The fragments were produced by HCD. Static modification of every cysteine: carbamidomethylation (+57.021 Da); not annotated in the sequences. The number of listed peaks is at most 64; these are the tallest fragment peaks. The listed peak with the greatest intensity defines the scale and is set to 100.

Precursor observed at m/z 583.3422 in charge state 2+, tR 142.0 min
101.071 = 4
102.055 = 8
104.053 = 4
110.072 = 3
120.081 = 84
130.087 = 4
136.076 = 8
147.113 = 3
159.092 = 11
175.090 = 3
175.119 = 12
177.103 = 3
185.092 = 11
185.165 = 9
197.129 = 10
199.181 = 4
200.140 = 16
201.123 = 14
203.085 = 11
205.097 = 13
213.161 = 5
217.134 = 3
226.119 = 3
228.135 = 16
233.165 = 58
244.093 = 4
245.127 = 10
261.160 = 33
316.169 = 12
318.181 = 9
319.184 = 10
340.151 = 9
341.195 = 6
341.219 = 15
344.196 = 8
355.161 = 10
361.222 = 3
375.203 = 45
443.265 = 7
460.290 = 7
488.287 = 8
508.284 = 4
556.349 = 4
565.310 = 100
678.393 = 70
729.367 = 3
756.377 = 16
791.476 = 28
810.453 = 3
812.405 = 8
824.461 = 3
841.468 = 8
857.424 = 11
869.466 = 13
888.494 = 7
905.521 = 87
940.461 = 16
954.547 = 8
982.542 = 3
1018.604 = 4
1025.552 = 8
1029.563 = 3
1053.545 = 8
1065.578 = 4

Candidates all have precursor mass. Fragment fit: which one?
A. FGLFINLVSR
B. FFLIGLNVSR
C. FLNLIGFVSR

C, FLNLIGFVSR.

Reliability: secure, 99%
Explained peaks:
175.119,y1
361.222,y3
508.284,y4
565.310,y5
678.393,y6
791.476,y7
905.521,y8
1018.604,y9
261.160,b2
375.203,b3
488.287,b4
245.127,y2-NH3
344.196,y3-NH3
888.494,y8-NH3
233.165,a2
460.290,a4
177.103,int. GF-CO
200.140,int. LN-CO
205.097,int. GF
228.135,int. LN
318.181,int. IGF
341.219,int. LNL
120.081,immonium F